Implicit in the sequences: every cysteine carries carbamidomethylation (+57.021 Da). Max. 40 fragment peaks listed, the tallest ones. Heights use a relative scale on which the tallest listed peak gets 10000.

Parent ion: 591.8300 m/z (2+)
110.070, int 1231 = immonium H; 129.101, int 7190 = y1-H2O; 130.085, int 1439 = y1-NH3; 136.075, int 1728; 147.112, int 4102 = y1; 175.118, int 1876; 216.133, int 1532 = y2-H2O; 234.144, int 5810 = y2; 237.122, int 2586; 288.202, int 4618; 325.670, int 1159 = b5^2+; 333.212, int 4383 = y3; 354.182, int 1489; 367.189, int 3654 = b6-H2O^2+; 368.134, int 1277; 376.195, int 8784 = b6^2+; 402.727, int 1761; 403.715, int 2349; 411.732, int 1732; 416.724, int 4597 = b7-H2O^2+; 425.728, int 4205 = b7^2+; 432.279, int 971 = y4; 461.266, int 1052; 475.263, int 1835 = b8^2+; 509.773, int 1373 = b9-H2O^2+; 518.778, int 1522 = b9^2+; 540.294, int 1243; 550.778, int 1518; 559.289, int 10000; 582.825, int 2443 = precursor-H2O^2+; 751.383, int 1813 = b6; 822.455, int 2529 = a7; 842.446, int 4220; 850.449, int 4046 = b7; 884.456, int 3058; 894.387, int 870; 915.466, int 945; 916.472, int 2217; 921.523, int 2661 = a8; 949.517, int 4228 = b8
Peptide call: (+42.01)-RNLSHTVVSK (35%)
Precursor neutral mass: 1181.645 Da

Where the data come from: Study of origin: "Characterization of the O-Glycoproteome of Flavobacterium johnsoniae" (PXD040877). The sample analysed here came from Flavobacterium johnsoniae UW101. Sample conditions: strain: UW101; material: soluble fraction; extract: SDS-PAGE gel bands, trypsin digest. Proteins were proteolysed with trypsin. The peptides were measured on Orbitrap Fusion Lumos.